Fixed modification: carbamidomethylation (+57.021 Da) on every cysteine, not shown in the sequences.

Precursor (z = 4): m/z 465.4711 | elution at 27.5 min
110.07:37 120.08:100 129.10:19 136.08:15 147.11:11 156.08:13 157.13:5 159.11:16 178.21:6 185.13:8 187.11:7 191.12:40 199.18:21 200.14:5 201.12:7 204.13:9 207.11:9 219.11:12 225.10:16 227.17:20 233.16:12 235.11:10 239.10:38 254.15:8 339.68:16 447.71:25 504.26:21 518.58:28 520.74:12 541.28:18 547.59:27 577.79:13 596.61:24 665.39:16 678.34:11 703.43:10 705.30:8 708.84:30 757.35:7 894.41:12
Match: AFSHDFFLSEHQRTH
Confidence in the match: 99%
Monoisotopic mass: 1857.8547 Da
Explained intensity: 66%
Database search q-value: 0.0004
Precursor neutral mass: 1857.855 Da
Cleavage: one end was not made by the enzyme
Assignments:
- H immonium, 110.07
- F immonium, 120.08
- y1, 156.08
- a2, 191.12
- internal-LS, 201.12
- y3^2, 207.11
- b2, 219.11
- internal-SH, 225.10
- internal-FS, 235.11
- y5^2, 339.68
- y7^2, 447.71
- y8^2, 504.26
- y12^3, 518.58
- y4, 541.28
- y13^3, 547.59
- y9^2, 577.79
- y14^3, 596.61
- y5, 678.34
- b6, 705.30
- y11^2, 708.84
- y7, 894.41

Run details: The sample: run type: standard; material: synthetic tryptic peptide pool. The spectra come from Orbitrap Fusion ETD, and fragmentation was by HCD. These are synthetic peptides, not a digest.